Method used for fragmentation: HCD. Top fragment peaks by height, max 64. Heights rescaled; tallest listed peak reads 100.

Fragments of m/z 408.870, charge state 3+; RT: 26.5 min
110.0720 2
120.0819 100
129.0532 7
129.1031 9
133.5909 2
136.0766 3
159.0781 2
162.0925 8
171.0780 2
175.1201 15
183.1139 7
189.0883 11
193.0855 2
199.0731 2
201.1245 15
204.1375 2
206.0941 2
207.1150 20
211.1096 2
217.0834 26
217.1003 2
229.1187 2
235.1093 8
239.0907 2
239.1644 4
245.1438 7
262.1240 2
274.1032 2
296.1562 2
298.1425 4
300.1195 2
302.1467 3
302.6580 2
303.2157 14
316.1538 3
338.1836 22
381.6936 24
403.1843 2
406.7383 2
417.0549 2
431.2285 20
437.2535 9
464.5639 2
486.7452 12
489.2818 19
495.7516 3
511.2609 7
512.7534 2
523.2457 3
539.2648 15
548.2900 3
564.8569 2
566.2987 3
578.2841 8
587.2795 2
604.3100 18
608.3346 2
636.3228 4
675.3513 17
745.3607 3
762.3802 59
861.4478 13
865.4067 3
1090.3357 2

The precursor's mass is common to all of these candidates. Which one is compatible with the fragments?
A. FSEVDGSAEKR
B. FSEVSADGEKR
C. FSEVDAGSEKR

Result: B, FSEVSADGEKR.

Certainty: 0.99
Labelled peaks: [(175.1201, "y1"), (303.2157, "y2"), (489.2818, "y4"), (245.1438, "y4 2+"), (604.3100, "y5"), (302.6580, "y5 2+"), (675.3513, "y6"), (762.3802, "y7"), (381.6936, "y7 2+"), (861.4478, "y8"), (431.2285, "y8 2+"), (495.7516, "y9 2+"), (539.2648, "y10 2+"), (235.1093, "b2"), (587.2795, "y5-NH3"), (486.7452, "y9-H2O 2+"), (217.1003, "b2-H2O"), (207.1150, "a2"), (159.0781, "int(SA)"), (189.0883, "int(SE-CO)"), (199.0731, "int(SE-H2O)"), (201.1245, "int(EV-CO)"), (211.1096, "int(EV-H2O)"), (217.0834, "int(SE)"), (229.1187, "int(EV)"), (274.1032, "int(SAD)"), (298.1425, "int(SEV-H2O)"), (316.1538, "int(SEV)"), (403.1843, "int(SEVS)"), (120.0819, "immonium F")]